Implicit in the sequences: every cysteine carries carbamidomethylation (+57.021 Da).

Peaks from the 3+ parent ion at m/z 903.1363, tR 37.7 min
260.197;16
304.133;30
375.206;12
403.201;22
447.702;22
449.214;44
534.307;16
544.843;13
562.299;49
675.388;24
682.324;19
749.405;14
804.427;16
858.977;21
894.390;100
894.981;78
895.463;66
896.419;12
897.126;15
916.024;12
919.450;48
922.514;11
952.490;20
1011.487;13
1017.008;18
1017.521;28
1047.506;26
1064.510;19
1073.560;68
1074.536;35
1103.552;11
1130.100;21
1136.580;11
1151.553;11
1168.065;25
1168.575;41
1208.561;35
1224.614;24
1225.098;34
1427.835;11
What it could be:
1. [-17.0265]-QLSHILEDPEASSNDRFVALELLK (confidence 90%)
Modified residues: cyclisation to pyroglutamate on the N-terminus
Monoisotopic mass: 2706.3865 Da
Bonds covered: 10 of 23
Ions assigned: y2 (260.197) | b4 (449.214) | a5 (534.307) | y9++ (544.843) | b5 (562.299) | b6 (675.388) | b7 (804.427) | y16++ (894.981) | p-H2O+++ (897.126) | b8 (919.450) | y17++ (952.490) | b18++ (1011.487) | y18++ (1017.008) | y19++ (1073.560) | b20++ (1103.552) | y20++ (1130.100) | b21++ (1168.065) | b21++ isotope (1168.575) | b22++ (1224.614)

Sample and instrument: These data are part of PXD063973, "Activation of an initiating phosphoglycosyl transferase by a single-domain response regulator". Species sampled: Myxococcus xanthus DK 1622. Experimental condition: strain: DK1622 background; material: cells. Digestion of the proteins employed trypsin. The measurements used Orbitrap Exploris 480 as the mass spectrometer and HCD for fragmentation.